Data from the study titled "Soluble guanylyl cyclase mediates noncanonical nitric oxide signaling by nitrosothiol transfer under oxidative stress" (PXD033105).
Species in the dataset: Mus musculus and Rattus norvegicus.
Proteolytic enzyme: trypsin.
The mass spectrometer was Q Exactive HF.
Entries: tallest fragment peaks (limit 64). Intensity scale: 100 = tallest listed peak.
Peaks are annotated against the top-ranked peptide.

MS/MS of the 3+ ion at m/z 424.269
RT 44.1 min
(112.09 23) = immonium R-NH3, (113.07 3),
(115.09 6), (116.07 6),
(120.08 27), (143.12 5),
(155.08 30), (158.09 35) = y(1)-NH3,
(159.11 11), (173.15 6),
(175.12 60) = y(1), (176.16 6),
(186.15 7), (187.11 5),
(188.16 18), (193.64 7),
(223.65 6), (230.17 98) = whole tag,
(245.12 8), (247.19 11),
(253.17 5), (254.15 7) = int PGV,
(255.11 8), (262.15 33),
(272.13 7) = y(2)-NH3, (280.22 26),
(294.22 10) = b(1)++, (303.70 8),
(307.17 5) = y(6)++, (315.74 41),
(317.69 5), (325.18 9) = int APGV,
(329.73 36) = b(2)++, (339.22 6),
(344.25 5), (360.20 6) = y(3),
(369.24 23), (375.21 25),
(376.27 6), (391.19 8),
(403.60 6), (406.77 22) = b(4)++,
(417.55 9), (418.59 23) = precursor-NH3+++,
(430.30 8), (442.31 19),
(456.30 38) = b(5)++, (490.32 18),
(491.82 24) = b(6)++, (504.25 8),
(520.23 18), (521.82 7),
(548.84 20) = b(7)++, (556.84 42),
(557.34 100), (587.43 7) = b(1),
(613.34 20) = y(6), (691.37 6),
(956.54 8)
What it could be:
- [TMT6plex]-K[TMT6plex]APGVANR 0.99
Modified residues: a TMT 6/10/11-plex tag on the N-terminus and a TMT 6/10/11-plex tag on K1
Share of listed intensity explained: 42%
Protein: Coxsackievirus and adenovirus receptor homolog (Cxadr, Q9R066)
Position in protein: 124-131
Species: Rattus norvegicus
Precursor neutral mass: 1269.785 Da
Order taken from the database: P3-G4